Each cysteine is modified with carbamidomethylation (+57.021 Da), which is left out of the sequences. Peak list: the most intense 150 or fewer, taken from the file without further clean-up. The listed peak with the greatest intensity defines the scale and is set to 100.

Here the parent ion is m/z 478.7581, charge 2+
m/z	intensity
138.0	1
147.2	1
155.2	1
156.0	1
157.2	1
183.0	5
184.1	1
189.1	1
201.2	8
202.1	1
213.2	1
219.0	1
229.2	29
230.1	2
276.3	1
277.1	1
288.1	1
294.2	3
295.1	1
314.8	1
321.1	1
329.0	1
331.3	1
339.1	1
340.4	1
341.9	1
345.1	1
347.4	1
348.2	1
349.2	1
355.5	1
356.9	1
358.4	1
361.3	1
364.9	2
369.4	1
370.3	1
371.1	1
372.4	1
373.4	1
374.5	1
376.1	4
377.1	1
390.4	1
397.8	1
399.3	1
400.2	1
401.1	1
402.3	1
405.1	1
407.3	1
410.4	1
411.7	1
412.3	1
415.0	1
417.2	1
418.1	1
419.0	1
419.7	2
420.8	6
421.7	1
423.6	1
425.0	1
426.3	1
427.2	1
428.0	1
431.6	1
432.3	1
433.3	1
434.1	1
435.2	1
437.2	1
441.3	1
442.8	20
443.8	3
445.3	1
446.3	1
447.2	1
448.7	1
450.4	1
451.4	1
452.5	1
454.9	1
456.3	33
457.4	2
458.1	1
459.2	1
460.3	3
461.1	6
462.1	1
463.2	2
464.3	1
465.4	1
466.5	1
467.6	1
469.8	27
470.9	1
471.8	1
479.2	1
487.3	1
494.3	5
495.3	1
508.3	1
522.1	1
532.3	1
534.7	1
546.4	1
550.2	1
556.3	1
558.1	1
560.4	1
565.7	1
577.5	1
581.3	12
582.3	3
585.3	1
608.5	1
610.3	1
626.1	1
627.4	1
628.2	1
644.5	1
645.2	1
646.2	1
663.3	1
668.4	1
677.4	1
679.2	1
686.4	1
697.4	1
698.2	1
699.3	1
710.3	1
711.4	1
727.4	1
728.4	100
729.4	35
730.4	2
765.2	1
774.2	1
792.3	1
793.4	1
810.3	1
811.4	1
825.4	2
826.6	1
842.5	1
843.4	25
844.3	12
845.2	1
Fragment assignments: 201.2 [a2] | 229.2 [b2] | 294.2 [y2] | 364.9 [y6 2+] | 376.1 [b3] | 377.1 [b3 M+1] | 469.8 [p-H2O 2+] | 494.3 [y4] | 495.3 [y4 M+1] | 581.3 [y5] | 582.3 [y5 M+1] | 728.4 [y6] | 729.4 [y6 M+1] | 843.4 [y7] | 844.3 [y7 M+1]
Peptide: IDFSSIFK [99%]
Modified residues: none
Chemical formula: C46H69N9O13
Precursor mass error: +0.2 ppm
Explained intensity: 64%
Bonds covered: 5 of 7
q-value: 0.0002
Taxon: Ceratopteris richardii
Observed mass: 955.502 Da
Residues the ladder does not order: S5-I6, F7-K8

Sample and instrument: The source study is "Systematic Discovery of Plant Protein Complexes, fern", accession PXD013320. Species: Ceratopteris richardii. Frozen fronds powdered, extracted in Tris/NaCl/NP40 buffer, fractionated by SEC (BioSep SEC-s4000), SP3 bead digestion with trypsin, C18 desalting, Orbitrap Fusion data-dependent CID, 75 min gradient. Experimental condition: run type: fraction series; material: frond extract; extract: native extract, size exclusion chromatography. For digestion, trypsin was used. Tandem mass spectra were obtained on Orbitrap Fusion. Fragment m/z values are accurate only to about 0.5.